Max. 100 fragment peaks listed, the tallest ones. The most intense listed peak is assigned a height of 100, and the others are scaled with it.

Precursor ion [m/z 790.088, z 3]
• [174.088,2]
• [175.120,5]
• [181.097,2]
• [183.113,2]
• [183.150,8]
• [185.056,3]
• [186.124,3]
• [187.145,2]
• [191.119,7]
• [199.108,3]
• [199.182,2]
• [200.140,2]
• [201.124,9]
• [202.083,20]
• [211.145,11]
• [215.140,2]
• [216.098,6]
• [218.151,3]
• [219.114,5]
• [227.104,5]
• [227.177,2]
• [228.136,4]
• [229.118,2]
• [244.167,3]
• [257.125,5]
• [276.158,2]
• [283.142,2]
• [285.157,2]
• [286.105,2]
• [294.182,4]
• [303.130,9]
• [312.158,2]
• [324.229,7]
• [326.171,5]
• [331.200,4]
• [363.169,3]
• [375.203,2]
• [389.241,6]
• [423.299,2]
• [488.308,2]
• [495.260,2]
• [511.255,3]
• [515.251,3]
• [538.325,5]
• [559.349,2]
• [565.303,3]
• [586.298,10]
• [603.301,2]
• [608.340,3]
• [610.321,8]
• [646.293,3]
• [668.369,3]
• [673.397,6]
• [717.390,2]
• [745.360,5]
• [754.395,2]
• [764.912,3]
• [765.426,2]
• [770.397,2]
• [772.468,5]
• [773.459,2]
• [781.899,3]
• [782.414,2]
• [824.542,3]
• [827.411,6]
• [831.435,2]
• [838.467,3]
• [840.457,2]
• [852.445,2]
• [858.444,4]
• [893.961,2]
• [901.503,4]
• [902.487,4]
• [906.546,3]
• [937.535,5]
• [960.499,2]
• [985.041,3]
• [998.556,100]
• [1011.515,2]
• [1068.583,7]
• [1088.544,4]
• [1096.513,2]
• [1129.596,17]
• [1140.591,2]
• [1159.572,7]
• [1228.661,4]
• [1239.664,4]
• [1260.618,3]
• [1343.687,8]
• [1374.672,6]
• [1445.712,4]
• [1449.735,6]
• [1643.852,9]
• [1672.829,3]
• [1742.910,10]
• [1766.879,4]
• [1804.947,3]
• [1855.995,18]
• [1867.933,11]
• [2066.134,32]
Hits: {"SNTPIIVDGKDVMPEVNAVLEK": 0.99}
PTMs: none | Molecular formula: C103H174N26O35S | Matched intensity: 66% | Backbone bonds with an ion: 18 of 21 | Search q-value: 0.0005 | Protein match: Glucose-6-phosphate isomerase (pgi, A0A0M9IGD9) | Location: 105-126 | Taxon: Enterobacter cloacae
Marked peaks: {"a2": 174.09, "TP-H2O internal": 181.10, "PI-CO internal": 183.15, "b2-NH3": 185.06, "GK internal": 186.12, "TP internal": 199.11, "II-CO internal": 199.18, "EV-CO internal": 201.12, "b2": 202.08, "PI internal": 211.15, "NT internal": 216.10, "PE internal": 227.10, "II internal": 227.18, "EV internal": 229.12, "y2": 276.16, "VNA internal": 285.16, "b3-NH3": 286.11, "b3": 303.13, "PII internal": 324.23, "PEV internal": 326.17, "y3": 389.24, "PIIV internal": 423.30, "y4": 488.31, "b5-H2O": 495.26, "PEVNA internal": 511.26, "PIIVD internal": 538.33, "y5": 559.35, "y10(2+)": 565.30, "b6-H2O": 608.34, "PEVNAV internal": 610.32, "y6": 673.40, "y14(2+)": 764.91, "y7": 772.47, "b8": 840.46, "y8": 901.50, "y18(2+)": 985.04, "y9": 998.56, "y10": 1129.60, "b11": 1140.59, "y11": 1228.66, "b12": 1239.66, "y12": 1343.69, "b14-H2O": 1449.74, "y15": 1643.85, "y16": 1742.91, "y17": 1856.00, "y19": 2066.13}

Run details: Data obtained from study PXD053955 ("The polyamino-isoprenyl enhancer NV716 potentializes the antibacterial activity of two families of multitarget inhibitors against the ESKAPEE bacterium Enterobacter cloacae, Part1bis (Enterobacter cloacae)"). The sample was sourced from Enterobacter cloacae. Recorded for this sample: strain: ATCC 23355; material: cell lysate; extract: streptavidin enrichment of click-labelled proteins. The digestion used trypsin. MS instrument: Q Exactive Plus. Peaks come from MaxQuant's processed lists, in which most multiply charged fragments are given as 1+.